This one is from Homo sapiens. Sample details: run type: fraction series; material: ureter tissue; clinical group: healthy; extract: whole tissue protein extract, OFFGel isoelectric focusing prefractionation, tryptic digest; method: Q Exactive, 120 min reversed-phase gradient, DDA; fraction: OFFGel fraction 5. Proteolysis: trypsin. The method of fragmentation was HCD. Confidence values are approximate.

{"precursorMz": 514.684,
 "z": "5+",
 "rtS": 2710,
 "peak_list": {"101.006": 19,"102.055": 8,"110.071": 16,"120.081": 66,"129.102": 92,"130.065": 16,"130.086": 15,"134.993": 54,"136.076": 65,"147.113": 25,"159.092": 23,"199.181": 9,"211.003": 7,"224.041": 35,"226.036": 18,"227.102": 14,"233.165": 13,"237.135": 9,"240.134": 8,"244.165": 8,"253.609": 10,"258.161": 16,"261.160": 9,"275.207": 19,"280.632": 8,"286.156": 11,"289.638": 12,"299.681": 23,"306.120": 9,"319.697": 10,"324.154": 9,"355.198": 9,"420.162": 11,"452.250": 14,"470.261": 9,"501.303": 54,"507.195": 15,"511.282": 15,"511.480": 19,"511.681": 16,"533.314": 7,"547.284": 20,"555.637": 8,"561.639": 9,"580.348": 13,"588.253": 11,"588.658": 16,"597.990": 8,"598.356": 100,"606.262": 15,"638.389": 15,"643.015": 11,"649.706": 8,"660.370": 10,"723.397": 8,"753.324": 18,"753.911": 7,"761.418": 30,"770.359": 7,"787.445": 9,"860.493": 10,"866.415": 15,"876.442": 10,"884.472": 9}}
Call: QGHNSVFLIKGDKVWVYPPEKK
Posterior probability: 0.90
PTMs: none | Theoretical neutral mass: 2568.3853 Da | Explained intensity: 69% | Bond coverage: 10 of 21 | Order not fixed by the main ion series: Q1-V6, G11-W15, P19-E20
What each peak is: 102.055 = imm. E | 110.071 = imm. H | 120.081 = imm. F | 129.102 = y1-H2O | 130.086 = y1-NH3 | 136.076 = imm. Y | 147.113 = y1 | 159.092 = imm. W | 227.102 = PE internal | 233.165 = FL-CO internal | 253.609 = b5-H2O^2 | 258.161 = VW-CO internal | 261.160 = FL internal | 275.207 = y2 | 286.156 = VW internal | 299.681 = y5^2 | 306.120 = b3-NH3 | 324.154 = PPE internal | 355.198 = PEK internal | 420.162 = b4-NH3 | 452.250 = PPEK internal | 501.303 = y4 | 507.195 = b5-NH3 | 511.282 = precursor-NH3^5 | 511.480 = precursor-NH3^5 M+1 | 511.681 = precursor-NH3^5 M+2 | 580.348 = y5-H2O | 598.356 = y5 | 606.262 = b6-NH3 | 649.706 = y16^3 | 723.397 = y12^2 | 753.911 = b14-NH3^2 | 761.418 = y6 | 770.359 = b7 | 787.445 = y13^2 | 860.493 = y7 | 866.415 = b8-NH3